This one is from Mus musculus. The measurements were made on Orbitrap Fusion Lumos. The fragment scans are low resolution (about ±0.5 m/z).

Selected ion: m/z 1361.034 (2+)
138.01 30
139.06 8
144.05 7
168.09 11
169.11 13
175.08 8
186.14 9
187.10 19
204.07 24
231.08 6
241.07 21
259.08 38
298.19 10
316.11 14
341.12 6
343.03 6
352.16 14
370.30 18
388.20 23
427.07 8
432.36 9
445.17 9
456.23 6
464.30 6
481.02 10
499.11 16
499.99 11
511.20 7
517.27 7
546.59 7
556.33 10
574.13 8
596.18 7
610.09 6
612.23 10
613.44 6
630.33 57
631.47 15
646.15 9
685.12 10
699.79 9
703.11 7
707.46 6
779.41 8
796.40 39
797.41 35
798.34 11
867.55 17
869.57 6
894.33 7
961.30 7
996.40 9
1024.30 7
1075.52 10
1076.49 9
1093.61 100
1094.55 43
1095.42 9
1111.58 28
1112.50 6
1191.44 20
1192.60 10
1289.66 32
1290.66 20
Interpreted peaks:
y1 +R 175.08
y3 +QE 432.36
y5 +PT 630.33
y7 +PS(ph) 894.33
y10 +PEA 1191.44
y11^2 +V 646.15
b2 +GE 187.10
b3 +E 316.11
b4 +E 445.17
b5 +E 574.13
b6 +E 703.11
b8 +EE 961.30
y5-H2O 612.23
y6-H2O 779.41
y7-H3PO4 796.40
y8-H3PO4 867.55
y9-H3PO4 996.40
y10-H3PO4 1093.61
y12-H3PO4 1289.66
b2-H2O 169.11
b3-H2O 298.19
b4-H2O 427.07
b5-H2O 556.33
b6-H2O 685.12
y5+i 631.47
Top hit: GEEEEEEEEDEPVPEAPS(ph)PTQER (98%)
Elemental formula: C107H162N27O54P; Calculated mass: 2720.0498 Da; Taxon: Mus musculus